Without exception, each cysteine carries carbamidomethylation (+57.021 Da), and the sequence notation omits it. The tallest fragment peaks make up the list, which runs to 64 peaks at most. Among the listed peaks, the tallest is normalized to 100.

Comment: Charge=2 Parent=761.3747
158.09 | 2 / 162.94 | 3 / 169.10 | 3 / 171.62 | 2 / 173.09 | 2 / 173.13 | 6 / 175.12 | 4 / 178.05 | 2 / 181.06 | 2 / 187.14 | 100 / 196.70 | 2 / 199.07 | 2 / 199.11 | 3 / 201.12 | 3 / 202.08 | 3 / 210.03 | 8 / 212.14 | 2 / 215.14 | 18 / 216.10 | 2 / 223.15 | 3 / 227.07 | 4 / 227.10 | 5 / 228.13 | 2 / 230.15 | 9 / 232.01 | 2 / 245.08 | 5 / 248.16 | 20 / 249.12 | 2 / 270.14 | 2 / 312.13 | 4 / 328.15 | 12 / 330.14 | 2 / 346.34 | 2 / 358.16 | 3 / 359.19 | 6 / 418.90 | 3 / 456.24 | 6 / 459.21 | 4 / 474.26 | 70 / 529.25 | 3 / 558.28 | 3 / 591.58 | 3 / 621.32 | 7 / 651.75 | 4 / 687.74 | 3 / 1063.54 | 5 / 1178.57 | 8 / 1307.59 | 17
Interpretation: TIEDLNNTFPETK (high, 99%)
Elemental formula: C66H104N16O25 | Intensity explained: 76% | Precursor neutral mass: 1520.735 Da | Order taken from the database: T1-I2, L5-T8, P10-E11, T12-K13
Annotation:
187.14 → a2+
474.26 → y4+
248.16 → y2+
215.14 → b2+
328.15 → internal-PET
230.15 → y2-H2O+
1178.57 → y10+
621.32 → y5+
456.24 → y4-H2O+
359.19 → y3-H2O+
227.10 → internal-PE
1063.54 → y9+
245.08 → internal-ED
459.21 → b4+
227.07 → internal-ED-H2O
358.16 → internal-IED
199.11 → internal-PE-CO
330.14 → internal-NNT
249.12 → internal-TF
228.13 → internal-LN
216.10 → internal-NT

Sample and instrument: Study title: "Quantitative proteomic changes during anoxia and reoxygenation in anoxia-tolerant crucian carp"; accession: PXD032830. Experimental condition: organism: Carassius carassius. The digesting enzyme was trypsin. Acquisition was done on Q Exactive.